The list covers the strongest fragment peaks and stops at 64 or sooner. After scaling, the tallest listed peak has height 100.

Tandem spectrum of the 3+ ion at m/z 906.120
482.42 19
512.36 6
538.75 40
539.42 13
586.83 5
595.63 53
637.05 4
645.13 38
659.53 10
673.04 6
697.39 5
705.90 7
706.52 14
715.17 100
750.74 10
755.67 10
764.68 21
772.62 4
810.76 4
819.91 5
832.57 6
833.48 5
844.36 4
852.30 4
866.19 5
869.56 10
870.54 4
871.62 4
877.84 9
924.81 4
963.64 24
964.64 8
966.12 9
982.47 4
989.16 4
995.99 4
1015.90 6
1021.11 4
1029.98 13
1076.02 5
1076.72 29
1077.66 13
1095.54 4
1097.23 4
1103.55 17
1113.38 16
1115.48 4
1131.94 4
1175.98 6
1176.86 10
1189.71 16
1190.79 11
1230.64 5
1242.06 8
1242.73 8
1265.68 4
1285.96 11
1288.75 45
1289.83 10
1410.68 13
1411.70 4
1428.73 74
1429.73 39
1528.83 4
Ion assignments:
- 512.36: y(4)+
- 659.53: y(5)+
- 772.62: y(6)+
- 1115.48: y(9)+
- 1230.64: y(10)+
- 1428.73: y(12)+
- 715.17: y(12)++
- 764.68: y(13)++
- 877.84: y(15)++
- 832.57: b(6)+
- 963.64: b(7)+
- 482.42: b(7)++
- 1076.72: b(8)+
- 538.75: b(8)++
- 1189.71: b(9)+
- 595.63: b(9)++
- 1288.75: b(10)+
- 645.13: b(10)++
- 852.30: b(14)++
- 1029.98: b(17)++
- 1103.55: b(18)++
- 1176.86: b(19)++
- 1242.06: b(20)++
- 1285.96: b(21)++
- 869.56: y(7)-NH3+
- 870.54: y(7)-NH3+ iso1
- 964.64: b(7)+ iso1
- 1077.66: b(8)+ iso1
- 1190.79: b(9)+ iso1
- 1289.83: b(10)+ iso1
- 1429.73: y(12)+ iso1
Rank 1: (+57.02)-FNRPFLMIIVPTDTQNIFFMSK (prob. 0.65)

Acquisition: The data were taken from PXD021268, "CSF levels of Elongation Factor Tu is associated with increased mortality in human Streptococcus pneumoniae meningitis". The sample material stems from Homo sapiens. Recorded for this sample: material: cerebrospinal fluid; clinical group: pneumococcal meningitis; time: hospital admission, before antibiotics. Proteolytic enzyme: trypsin. Note that the data were acquired on LTQ Orbitrap with CID fragmentation. Fragment tolerance: 0.5 m/z.